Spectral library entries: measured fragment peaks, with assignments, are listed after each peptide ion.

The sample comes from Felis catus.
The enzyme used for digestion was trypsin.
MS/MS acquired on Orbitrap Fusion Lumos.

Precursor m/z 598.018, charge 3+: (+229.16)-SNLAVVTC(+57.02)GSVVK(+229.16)
102.075,4
104.568,5
108.897,4
110.071,13
110.172,4
111.091,5
120.081,9
133.043,8 <immonium C(cam)>
155.303,7
175.119,12
200.448,7
230.170,45 <intact tag>
262.086,12 <internal TC(+57.02)>
287.081,11
299.164,7
308.185,8
343.254,12
357.721,9
376.276,63 <y1>
407.256,11
458.281,10
475.344,100 <y2>
513.819,14
544.330,27 <b3>
544.845,12
554.351,15
555.404,8
566.325,21
574.414,19 <y3>
615.366,82 <b4>
641.418,19
661.444,11 <y4>
667.431,10
714.435,98 <b5>
718.466,19 <y5>
767.503,10
813.503,58 <b6>
817.501,10
818.000,13
878.492,20 <y6>
896.539,12 <b7-18>
914.548,20 <b7>
979.540,17 <y7>
1026.627,13
Conf.: very strong, 99%

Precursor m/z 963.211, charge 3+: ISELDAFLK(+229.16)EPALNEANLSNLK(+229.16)
100.191,7
100.826,7
101.071,7
102.055,10 <immonium E>
106.604,8
109.031,8
110.071,44
120.081,21 <immonium F>
122.301,8
133.116,10
136.076,13
137.240,9
152.702,10
153.477,10
158.834,10
169.097,14 <internal PA>
170.096,11
178.295,11
183.113,20 <b2-18>
193.988,13
217.082,19 <internal SE>
227.102,15 <internal EP>
228.134,12 <internal LN>
230.170,96 <intact tag>
244.093,15 <internal NE>
248.180,15
282.179,15 <internal PAL>
312.155,38 <b3-18>
317.674,11
330.166,24 <b3>
376.276,89 <y1>
430.840,13
473.660,12
489.358,21 <y2>
505.317,25
539.325,13
603.401,34 <y3>
636.358,15
655.400,13 <internal K(+229.16)EPA>
690.435,100 <y4>
747.460,24 <internal FLK(+229.16)E>
781.367,18
803.519,39 <y5>
804.483,19
818.502,16
917.563,50 <y6>
929.563,17
933.523,20
988.597,28 <y7>
1000.088,21 <y14(2+)>
1028.872,12
1110.105,12
1133.638,17
1214.669,18 <y9-17>
1231.682,26 <y9>
1246.719,19 <b9>
1375.766,25 <b10>
1512.855,25 <y12>
Conf.: very strong, 99%